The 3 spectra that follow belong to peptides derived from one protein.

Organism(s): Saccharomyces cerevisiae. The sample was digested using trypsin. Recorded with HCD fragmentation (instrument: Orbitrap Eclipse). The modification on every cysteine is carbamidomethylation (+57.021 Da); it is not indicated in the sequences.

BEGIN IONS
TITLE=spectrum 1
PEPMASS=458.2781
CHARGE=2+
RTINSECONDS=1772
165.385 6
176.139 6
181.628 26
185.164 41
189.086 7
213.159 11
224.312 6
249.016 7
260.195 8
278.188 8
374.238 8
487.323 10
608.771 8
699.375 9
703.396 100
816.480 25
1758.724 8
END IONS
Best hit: VLSELNLK, firm, 99%
Fragment matches: {"703.396": "y6", "185.164": "a2", "816.480": "y7", "213.159": "b2", "487.323": "y4", "260.195": "y2", "374.238": "y3"}

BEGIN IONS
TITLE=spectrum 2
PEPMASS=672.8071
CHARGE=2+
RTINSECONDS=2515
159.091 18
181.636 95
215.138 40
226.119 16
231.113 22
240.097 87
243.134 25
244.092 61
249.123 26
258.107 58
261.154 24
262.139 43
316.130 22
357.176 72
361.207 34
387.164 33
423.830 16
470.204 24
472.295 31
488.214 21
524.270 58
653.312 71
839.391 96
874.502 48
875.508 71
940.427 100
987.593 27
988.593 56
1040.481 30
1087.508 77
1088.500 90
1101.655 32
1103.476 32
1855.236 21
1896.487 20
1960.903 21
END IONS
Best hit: EQFTWEYVDK, firm, 99%
Fragment matches: {"839.391": "y6", "240.097": "b2-H2O", "1087.508": "y8", "653.312": "y5", "524.270": "y4", "258.107": "b2", "262.139": "y2", "361.207": "y3", "387.164": "b3-H2O", "249.123": "int. FT", "316.130": "int. WE", "231.113": "int. FT-H2O", "488.214": "b4-H2O", "159.091": "imm(W)"}

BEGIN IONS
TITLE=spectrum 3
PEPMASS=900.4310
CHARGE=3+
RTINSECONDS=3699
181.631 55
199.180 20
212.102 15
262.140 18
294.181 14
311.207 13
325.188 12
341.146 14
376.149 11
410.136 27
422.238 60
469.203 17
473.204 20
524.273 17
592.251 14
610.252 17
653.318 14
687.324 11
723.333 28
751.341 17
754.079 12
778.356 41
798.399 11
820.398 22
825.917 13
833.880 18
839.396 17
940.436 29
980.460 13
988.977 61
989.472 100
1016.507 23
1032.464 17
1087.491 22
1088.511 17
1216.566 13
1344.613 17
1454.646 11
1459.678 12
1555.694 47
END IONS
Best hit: SLFM[+15.9949]DIPPVQPNEQFTWEYVDK, good, 90%
Fragment matches: {"989.472": "y16++ iso1", "988.977": "y16++", "422.238": "int. PPVQ", "1555.694": "y12", "778.356": "y12++", "940.436": "y7", "723.333": "b6", "410.136": "int. FM[+15.9949]D", "1016.507": "b9", "1087.491": "y8", "820.398": "b7", "473.204": "int. M[+15.9949]DIP", "833.880": "y13-NH3++", "262.140": "y2", "524.273": "y4", "469.203": "int. QPNE", "839.396": "y6", "610.252": "b5", "1344.613": "y10", "212.102": "int. PN", "294.181": "int. PPV", "653.318": "y5", "341.146": "int. PNE", "592.251": "b5-H2O", "980.460": "y16-NH3++", "325.188": "int. PVQ"}

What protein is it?
Cysteine proteinase 1, mitochondrial (LAP3, Q01532).

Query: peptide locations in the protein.
VLSELNLK (115-122), SLFMDIPPVQPNEQFTWEYVDK (250-271), EQFTWEYVDK (262-271).

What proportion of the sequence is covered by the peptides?
6% of the protein: 30 of 483 residues.